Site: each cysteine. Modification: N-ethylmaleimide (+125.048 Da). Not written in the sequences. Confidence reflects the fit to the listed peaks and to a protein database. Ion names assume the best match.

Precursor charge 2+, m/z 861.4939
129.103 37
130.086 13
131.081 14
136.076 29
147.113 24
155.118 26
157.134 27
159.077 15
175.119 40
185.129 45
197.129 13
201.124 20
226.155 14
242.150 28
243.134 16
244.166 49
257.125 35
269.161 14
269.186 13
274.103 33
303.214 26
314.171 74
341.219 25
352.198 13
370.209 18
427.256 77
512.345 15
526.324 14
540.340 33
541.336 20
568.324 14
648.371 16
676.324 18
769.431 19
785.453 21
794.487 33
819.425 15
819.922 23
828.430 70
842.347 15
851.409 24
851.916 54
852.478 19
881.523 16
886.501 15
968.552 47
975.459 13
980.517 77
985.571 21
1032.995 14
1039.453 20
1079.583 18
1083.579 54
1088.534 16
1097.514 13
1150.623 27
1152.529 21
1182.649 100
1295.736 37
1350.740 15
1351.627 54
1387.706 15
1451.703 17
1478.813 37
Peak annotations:
- y1+, 147.113
- y2+, 244.166
- y5+, 541.336
- y7+, 794.487
- y8+, 881.523
- y9+, 968.552
- y10+, 1083.579
- y11+, 1182.649
- y12+, 1295.736
- y12++, 648.371
- y14++, 769.431
- b2+, 185.129
- b3+, 314.171
- b4+, 427.256
- b5+, 540.340
- b14+, 1478.813
- y1-H2O+, 129.103
- y1-NH3+, 130.086
- y2-H2O+, 226.155
- a2+, 157.134
- a5+, 512.345
- internal PV, 197.129
- internal VT, 201.124
- internal LE, 243.134
Likeliest peptide: ALELIVDSSPRPVTPK - 99%
Elemental formula: C77H132N20O24 | Monoisotopic mass: 1720.9723 Da | Mass error: +0.5 ppm | Backbone bonds with an ion: 11 of 15 | Observed mass: 1720.973 Da | Order not fixed by the main ion series: A1-L2, P10-R11, P12-T14

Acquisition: Organism: Drosophila melanogaster. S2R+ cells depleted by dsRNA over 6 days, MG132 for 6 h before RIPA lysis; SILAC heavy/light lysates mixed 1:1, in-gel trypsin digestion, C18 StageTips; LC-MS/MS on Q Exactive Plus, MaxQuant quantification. Experimental condition: strain: S2R+; material: cells; genotype: control knockdown (lacZ dsRNA). The digestion used trypsin. Recorded with HCD fragmentation (instrument: Q Exactive Plus).